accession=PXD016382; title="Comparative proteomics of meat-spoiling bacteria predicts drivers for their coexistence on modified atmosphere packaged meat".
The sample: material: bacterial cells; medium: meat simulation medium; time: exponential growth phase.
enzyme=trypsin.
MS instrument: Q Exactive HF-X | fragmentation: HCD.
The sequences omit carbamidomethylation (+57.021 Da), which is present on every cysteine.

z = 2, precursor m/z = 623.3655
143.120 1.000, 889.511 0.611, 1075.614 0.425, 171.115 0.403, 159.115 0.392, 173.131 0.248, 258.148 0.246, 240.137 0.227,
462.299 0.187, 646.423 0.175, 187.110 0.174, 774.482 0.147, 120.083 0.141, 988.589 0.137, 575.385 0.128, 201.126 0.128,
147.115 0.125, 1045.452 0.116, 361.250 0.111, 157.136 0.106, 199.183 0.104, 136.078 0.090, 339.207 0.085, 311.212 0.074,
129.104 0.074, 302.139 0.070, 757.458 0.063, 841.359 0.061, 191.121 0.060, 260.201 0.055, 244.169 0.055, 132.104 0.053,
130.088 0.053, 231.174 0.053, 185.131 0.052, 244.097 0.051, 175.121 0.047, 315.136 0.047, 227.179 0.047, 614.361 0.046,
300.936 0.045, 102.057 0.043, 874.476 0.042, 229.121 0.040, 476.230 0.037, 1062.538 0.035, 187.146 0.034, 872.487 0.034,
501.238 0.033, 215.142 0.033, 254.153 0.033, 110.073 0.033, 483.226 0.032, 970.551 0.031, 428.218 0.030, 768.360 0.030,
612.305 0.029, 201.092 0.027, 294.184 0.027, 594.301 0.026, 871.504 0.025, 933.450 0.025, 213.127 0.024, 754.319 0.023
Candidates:
  GISVDQALTTLK | 0.99
Elemental formula: C54H96N14O19 | Theoretical neutral mass: 1244.6976 Da | Error: +15.1 ppm | Species: Brochothrix thermosphacta | Neutral mass: 1244.716 Da
Labelled peaks: 129.10 [y1-H2O+]; 130.09 [y1-NH3+]; 143.12 [a2+]; 147.12 [y1+]; 157.14 [int. AL-CO]; 159.12 [int. SV-CO]; 171.12 [b2+]; 173.13 [int. IS-CO]; 185.13 [int. AL]; 187.11 [int. SV]; 187.15 [int. LT-CO]; 201.13 [int. IS]; 215.14 [int. LT]; 240.14 [b3-H2O+]; 244.10 [int. DQ]; 258.15 [b3+]; 260.20 [y2+]; 302.14 [int. SVD]; 315.14 [int. DQA]; 339.21 [b4-H2O+]; 361.25 [y3+]; 428.22 [int. DQAL]; 462.30 [y4+]; 575.39 [y5+]; 614.36 [precursor-H2O++]; 646.42 [y6+]; 757.46 [y7-NH3+]; 774.48 [y7+]; 871.50 [y8-H2O+]; 872.49 [y8-NH3+]; 889.51 [y8+]; 988.59 [y9+]; 1075.61 [y10+]